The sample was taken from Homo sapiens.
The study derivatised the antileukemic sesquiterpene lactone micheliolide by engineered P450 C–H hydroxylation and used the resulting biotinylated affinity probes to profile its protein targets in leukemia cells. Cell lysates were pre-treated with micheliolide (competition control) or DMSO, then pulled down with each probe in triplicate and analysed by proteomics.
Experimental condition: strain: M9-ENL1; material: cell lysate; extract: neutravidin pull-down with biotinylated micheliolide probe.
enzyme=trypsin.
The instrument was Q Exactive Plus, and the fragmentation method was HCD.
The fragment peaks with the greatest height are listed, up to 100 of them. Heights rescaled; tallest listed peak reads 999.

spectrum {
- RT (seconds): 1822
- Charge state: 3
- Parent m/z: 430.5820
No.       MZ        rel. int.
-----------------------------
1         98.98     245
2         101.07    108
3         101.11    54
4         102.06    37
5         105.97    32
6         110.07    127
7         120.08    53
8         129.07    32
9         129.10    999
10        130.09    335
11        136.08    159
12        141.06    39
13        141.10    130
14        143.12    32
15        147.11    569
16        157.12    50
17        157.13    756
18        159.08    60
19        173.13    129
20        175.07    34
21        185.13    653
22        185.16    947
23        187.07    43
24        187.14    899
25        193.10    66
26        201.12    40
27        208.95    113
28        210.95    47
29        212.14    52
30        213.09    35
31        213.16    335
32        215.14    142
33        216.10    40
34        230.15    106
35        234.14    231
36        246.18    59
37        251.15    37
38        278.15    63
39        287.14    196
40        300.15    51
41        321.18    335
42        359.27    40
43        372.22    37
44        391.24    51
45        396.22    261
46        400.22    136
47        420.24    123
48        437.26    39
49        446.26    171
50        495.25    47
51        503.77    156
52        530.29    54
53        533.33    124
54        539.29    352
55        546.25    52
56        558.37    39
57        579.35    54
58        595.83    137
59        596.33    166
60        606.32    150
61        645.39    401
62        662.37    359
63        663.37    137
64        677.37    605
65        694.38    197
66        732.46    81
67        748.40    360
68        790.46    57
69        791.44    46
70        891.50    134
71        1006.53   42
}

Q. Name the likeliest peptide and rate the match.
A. VLADTKELVSSK
Probability correct: 0.99
Next best: none

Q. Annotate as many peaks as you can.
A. {"y1+": 147.11, "y2+": 234.14, "y3+": 321.18, "y4+": 420.24, "y5+": 533.33, "y6+": 662.37, "y7+": 790.46, "y8+": 891.50, "y8++": 446.26, "y9+": 1006.53, "y9++": 503.77, "y10++": 539.29, "y11++": 595.83, "b2+": 213.16, "y1-H2O+": 129.10, "y1-NH3+": 130.09, "y8-H2O++": 437.26, "y10-H2O++": 530.29, "a2+": 185.16, "int(LAD)": 300.15, "imm(K)": 101.11, "imm(E)": 102.06, "y11++ isotope": 596.33}